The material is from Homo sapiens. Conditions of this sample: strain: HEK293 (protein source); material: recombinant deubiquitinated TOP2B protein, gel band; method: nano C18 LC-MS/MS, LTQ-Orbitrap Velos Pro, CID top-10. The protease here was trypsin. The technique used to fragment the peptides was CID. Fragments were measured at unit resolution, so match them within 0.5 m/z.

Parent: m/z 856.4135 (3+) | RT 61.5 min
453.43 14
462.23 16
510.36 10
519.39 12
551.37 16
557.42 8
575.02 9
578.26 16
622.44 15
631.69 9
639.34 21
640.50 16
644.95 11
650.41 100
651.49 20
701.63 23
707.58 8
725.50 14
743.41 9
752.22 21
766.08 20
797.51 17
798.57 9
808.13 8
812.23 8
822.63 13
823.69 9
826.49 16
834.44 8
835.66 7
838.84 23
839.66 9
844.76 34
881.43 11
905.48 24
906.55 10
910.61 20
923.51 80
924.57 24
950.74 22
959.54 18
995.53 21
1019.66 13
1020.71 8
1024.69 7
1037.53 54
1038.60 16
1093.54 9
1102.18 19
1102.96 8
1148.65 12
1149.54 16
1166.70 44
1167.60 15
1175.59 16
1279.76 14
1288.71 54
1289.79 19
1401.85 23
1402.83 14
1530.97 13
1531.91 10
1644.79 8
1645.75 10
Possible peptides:
1. NHIWVFINC(+47.98)LIENPTFDSQTK - 90%
Mods: trioxidation on C9
Theoretical neutral mass: 2566.2162 Da
Error: +1.0 ppm
Source protein: DNA topoisomerase 2-beta (TOP2B, Q02880)
Protein's organism: Homo sapiens
Residues whose order the peaks leave open: N1-I3, D17-K21
Peak annotations:
  519.39 y9++
  551.37 b4
  575.02 y10-H2O++
  578.26 y5
  622.44 a5
  644.95 b10++
  650.41 b5
  651.49 b5 isotope
  701.63 b11++
  707.58 y6-H2O
  725.50 y6
  766.08 b12++
  797.51 b6
  798.57 b6 isotope
  826.49 y7
  905.48 y8-H2O
  910.61 b7
  923.51 y8
  924.57 y8 isotope
  959.54 y16++
  995.53 b16++
  1019.66 y9-H2O
  1020.71 y9-H2O isotope
  1024.69 b8
  1037.53 y9
  1038.60 y9 isotope
  1102.18 y18++
  1148.65 y10-H2O
  1166.70 y10
  1167.60 y10 isotope
  1175.59 b9
  1279.76 y11
  1288.71 b10
  1289.79 b10 isotope
  1401.85 b11
  1402.83 b11 isotope
  1530.97 b12
  1531.91 b12 isotope
  1644.79 b13
  1645.75 b13 isotope